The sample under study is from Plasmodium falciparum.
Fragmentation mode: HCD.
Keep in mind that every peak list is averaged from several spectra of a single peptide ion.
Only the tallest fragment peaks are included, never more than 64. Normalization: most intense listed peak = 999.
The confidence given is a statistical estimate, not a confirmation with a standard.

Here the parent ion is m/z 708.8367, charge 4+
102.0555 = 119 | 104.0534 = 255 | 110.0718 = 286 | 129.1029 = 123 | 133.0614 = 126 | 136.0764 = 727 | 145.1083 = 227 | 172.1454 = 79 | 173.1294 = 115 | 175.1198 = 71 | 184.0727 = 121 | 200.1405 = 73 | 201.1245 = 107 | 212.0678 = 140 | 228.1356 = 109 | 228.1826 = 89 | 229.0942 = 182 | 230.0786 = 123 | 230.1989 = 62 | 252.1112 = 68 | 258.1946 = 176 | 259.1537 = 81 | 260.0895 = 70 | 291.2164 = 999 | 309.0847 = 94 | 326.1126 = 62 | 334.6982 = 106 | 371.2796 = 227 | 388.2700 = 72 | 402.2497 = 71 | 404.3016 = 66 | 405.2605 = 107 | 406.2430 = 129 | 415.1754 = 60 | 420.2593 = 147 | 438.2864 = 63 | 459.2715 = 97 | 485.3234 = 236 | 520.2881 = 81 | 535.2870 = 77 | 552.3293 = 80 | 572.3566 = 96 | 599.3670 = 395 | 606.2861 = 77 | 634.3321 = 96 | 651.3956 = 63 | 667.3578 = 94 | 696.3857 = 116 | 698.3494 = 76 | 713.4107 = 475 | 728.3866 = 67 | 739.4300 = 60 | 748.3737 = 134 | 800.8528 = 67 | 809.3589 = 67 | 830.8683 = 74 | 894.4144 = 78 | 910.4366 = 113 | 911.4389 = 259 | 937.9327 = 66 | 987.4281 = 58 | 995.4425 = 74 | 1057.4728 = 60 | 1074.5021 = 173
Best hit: (+144.10)-LINNNMNGSIEYNHYYNNNDK(+144.10) (99%)
Modified residues: an iTRAQ 4-plex tag on the N-terminus and an iTRAQ 4-plex tag on K21
Chemical formula: C116[13C]6H182N34[15N]2O40S
Intensity explained: 70%
Cleavages seen: 15 of 20
Fragment annotation: 102.0555 [immonium E] | 104.0534 [immonium M] | 110.0718 [immonium H] | 136.0764 [immonium Y] | 145.1083 [tag ion] | 173.1294 [int. SI-28] | 200.1405 [int. IN-28] | 201.1245 [int. SI] | 228.1356 [int. IN] | 229.0942 [int. NN] | 230.0786 [int. ND] | 230.1989 [a1] | 252.1112 [int. NH] | 258.1946 [b1] | 291.2164 [y1] | 371.2796 [b2] | 406.2430 [y2] | 415.1754 [int. YNH] | 485.3234 [b3] | 520.2881 [y3] | 599.3670 [b4] | 606.2861 [y8^2] | 634.3321 [y4] | 696.3857 [b5-17] | 713.4107 [b5] | 748.3737 [y5] | 800.8528 [y11-17^2] | 809.3589 [y11^2] | 894.4144 [y6-17] | 911.4389 [y6] | 937.9327 [y14^2] | 1057.4728 [y7-17] | 1074.5021 [y7]